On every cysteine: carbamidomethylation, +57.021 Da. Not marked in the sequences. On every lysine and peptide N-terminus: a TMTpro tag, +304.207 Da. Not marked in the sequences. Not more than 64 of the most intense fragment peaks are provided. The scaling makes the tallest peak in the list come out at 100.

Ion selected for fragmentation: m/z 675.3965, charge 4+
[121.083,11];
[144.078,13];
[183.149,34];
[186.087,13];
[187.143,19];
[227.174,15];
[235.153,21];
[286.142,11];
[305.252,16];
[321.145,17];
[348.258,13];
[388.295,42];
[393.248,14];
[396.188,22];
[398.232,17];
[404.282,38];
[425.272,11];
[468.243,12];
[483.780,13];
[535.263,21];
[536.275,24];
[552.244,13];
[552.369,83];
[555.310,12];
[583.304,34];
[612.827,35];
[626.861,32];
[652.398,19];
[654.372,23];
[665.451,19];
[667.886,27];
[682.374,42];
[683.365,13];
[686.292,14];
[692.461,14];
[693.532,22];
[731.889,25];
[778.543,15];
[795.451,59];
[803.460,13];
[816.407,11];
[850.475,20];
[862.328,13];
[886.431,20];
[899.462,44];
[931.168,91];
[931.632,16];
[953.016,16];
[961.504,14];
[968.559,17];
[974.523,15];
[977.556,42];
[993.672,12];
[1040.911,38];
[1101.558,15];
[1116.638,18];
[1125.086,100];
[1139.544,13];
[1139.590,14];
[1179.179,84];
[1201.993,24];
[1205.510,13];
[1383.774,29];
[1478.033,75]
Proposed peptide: DYVLNCSILNPLLTLLTK, 0.90
Modified residues: only the fixed ones
Calculated mass: 2697.5636 Da
Mass error: -2.5 ppm
Intensity explained: 18%
Source protein: Importin subunit alpha-7 (KPNA6, O60684)
Location: 203-220
Protein's organism: Homo sapiens
Measured neutral mass: 2697.557 Da
Residues whose order the peaks leave open: D1-Y2, N5-T14, T17-K18
Ion assignments: y2 at 552.369, b4 at 795.451, b3 at 682.374, b2 at 583.304, a3 at 654.372, y3 at 665.451, y4 at 778.543, b7-NH3 at 1139.544, a2 at 555.310

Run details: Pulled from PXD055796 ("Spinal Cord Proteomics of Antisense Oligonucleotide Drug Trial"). Biological source: Homo sapiens. The sample: run type: fraction series; material: spinal cord tissue; extract: high-pH reversed-phase peptide fraction; fraction: 62. The protein sample was treated with trypsin for digestion. Instrument: Orbitrap Astral, HCD.